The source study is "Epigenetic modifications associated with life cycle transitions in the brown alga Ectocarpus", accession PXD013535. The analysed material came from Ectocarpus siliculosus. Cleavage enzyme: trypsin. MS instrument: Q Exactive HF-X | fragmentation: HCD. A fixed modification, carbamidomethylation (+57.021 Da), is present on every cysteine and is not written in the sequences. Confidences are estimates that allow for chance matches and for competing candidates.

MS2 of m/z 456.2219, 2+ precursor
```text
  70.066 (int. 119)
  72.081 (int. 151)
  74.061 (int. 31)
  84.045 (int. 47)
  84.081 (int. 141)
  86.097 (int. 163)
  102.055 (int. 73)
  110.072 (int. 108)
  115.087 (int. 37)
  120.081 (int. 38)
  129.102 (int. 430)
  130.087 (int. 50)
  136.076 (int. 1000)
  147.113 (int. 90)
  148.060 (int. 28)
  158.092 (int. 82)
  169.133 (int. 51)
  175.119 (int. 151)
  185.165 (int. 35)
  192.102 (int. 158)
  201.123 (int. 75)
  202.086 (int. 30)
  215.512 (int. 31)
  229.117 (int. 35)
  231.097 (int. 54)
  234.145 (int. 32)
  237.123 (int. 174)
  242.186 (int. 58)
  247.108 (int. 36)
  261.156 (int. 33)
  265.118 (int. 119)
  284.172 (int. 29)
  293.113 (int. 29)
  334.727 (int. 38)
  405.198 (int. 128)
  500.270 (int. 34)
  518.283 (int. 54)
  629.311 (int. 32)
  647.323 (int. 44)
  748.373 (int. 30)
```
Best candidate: YTEIKEE, 0.99
Monoisotopic mass: 910.4284 Da
Precursor error: +1.0 ppm
Protein match: Elongation factor 1-alpha (EEF1A2, D7FZS6)
Species: Ectocarpus siliculosus
Precursor neutral mass: 910.429 Da
Termini: one end was not made by the enzyme
Explained peaks: 136.076 is immonium Y | 237.123 is a(2) | 86.097 is immonium L/I | 84.081 is immonium K-NH3 | 405.198 is y(3) | 265.118 is b(2) | 102.055 is immonium E | 242.186 is int(IK) | 518.283 is y(4) | 231.097 is int(TE) | 84.045 is immonium E-H2O | 647.323 is y(5) | 247.108 is b(2)-H2O | 500.270 is y(4)-H2O | 629.311 is y(5)-H2O | 74.061 is immonium T | 748.373 is y(6) | 148.060 is y(1)